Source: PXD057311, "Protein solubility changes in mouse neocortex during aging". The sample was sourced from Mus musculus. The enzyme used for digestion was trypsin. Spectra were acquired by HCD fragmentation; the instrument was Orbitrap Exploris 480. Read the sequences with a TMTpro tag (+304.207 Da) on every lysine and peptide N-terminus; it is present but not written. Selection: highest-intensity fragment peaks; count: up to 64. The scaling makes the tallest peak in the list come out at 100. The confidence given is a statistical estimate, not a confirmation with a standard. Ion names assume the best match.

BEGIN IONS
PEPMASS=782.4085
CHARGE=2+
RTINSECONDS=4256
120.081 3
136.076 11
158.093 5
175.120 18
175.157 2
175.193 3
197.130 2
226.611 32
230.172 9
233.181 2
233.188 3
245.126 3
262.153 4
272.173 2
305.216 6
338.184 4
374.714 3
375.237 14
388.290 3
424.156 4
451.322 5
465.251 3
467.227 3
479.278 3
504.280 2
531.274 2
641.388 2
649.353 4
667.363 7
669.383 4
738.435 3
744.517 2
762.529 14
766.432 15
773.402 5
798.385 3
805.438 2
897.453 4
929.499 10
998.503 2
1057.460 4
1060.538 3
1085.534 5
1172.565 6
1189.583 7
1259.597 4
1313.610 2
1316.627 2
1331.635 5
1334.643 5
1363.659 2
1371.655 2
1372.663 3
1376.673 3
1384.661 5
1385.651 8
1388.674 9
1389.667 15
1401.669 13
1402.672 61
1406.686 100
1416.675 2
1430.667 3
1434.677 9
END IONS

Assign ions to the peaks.
175.120 is y1 +R, 262.153 is y2 +S, 375.237 is y3 +L, 504.280 is y4 +E, 798.385 is y6 +YM, 897.453 is y7 +V, 998.503 is y8 +T, 1085.534 is y9 +S, 1172.565 is y10 +S, 479.278 is b2 +SS, 667.363 is b4 +ST, 766.432 is b5 +V, 929.499 is b6 +Y, 1060.538 is b7 +M, 1189.583 is b8 +E, 158.093 is y1-17, 245.126 is y2-17, 649.353 is b4-18, 738.435 is a5, 773.402 is p-18^2+, 424.156 is int. YME, 136.076 is Y immonium, 305.216 is tag ion

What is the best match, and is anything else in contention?
SSSTVYMELSR 99%

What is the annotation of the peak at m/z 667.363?
The annotation at m/z 667.363 is b4, which stands for the first 4 residues (SSST), charge 1+.

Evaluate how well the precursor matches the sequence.
theoretical_mz=782.4040; error=+5.7 ppm.